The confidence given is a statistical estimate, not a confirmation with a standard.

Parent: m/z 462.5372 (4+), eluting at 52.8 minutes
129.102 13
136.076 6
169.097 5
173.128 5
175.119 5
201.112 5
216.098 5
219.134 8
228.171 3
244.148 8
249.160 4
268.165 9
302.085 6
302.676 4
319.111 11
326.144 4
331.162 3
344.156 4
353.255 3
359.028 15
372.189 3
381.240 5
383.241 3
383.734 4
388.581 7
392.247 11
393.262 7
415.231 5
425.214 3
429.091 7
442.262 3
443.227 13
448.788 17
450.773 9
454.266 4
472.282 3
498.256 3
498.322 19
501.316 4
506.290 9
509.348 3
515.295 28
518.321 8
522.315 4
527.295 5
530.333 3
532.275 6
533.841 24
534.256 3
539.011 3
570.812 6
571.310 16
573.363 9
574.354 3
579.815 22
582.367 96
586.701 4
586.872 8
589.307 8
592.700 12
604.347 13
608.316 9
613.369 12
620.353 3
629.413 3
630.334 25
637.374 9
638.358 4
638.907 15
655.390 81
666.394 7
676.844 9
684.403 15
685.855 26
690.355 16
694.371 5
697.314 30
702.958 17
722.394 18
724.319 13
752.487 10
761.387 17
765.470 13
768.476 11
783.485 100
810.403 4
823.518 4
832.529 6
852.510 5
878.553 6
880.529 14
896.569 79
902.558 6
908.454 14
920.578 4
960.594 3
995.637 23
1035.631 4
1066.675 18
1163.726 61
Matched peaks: y4 442.262, y6 655.390, y6+++ 219.134, y7 783.485, y7++ 392.247, y8 896.569, y8++ 448.788, y9 995.637, y9++ 498.322, y10 1066.675, y10++ 533.841, y11 1163.726, y11++ 582.367, y11+++ 388.581, y12++ 638.907, y13++ 702.958, y14++ 752.487, y17+++ 592.700, b3 216.098, b4 344.156, b5 443.227, b7 684.403, y1-H2O 129.102, y6-H2O 637.374, y6-NH3 638.358, y7-H2O 765.470, y7-H2O++ 383.241, y7-NH3++ 383.734, y8-H2O 878.553, y11-H2O++ 573.363, b4-H2O 326.144, b5-H2O 425.214, b7-H2O 666.394, a5 415.231, internal PA 169.097, internal VK 228.171, internal PAV 268.165, internal GSQV 372.189, internal PAVIK 509.348
Proposed sequence: AGSQVKIPAVIKGRPTPK [99%]
Modified residues: none; Chemical formula: C83H147N25O22; Calculated monoisotopic mass: 1846.1153 Da; Share of listed intensity explained: 59%; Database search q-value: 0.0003; Protein: Titin (Ttn, A2ASS6); Order taken from the database: G2-S3, G13-R14, P15-K18

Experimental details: Sample source (organism): Mus musculus. Experimental condition: strain: CBB6F1; material: mandible (dentary); genotype: wild type; treatment: post-mortem at 21 °C; time: 24 h post-mortem. Cleavage enzyme: trypsin. Analysis was carried out on Q Exactive.